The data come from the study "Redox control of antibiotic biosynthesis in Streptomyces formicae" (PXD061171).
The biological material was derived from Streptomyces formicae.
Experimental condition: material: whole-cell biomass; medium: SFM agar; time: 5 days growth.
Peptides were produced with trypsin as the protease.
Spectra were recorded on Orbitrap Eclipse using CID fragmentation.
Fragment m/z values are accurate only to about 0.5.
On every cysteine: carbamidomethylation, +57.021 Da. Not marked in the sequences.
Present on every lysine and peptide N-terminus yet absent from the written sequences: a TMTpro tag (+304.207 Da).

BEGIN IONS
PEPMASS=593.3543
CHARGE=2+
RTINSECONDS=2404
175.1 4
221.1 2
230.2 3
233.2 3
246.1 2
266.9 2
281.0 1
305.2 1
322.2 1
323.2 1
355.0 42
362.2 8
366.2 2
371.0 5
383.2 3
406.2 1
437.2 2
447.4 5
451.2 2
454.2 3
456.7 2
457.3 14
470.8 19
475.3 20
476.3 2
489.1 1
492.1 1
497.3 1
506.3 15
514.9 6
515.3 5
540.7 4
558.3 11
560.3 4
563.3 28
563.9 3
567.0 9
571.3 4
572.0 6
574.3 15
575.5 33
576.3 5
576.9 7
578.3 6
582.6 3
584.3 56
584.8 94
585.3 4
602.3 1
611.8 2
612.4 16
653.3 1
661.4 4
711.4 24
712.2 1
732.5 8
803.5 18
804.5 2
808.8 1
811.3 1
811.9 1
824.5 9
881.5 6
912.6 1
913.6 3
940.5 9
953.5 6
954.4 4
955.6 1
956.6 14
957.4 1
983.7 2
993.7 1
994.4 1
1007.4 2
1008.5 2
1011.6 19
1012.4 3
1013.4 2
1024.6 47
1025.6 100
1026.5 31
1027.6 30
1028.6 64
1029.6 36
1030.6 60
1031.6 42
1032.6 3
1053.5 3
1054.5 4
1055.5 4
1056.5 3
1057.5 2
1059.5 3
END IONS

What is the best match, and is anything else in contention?
GIVSAAHAR, 99%

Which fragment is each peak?
175.1 = y1, 246.1 = y2, 362.2 = b1, 383.2 = y3, 447.4 = a2, 454.2 = y4, 457.3 = b2-H2O, 470.8 = b7²⁺, 475.3 = b2, 476.3 = b2 isotope, 506.3 = b8²⁺, 574.3 = b3, 584.8 = precursor-H2O²⁺, 612.4 = y6, 661.4 = b4, 711.4 = y7, 732.5 = b5, 803.5 = b6, 804.5 = b6 isotope, 824.5 = y8, 940.5 = b7, 1011.6 = b8, 1012.4 = b8 isotope

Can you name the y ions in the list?
y1, y2, y3, y4, y6, y7 and y8.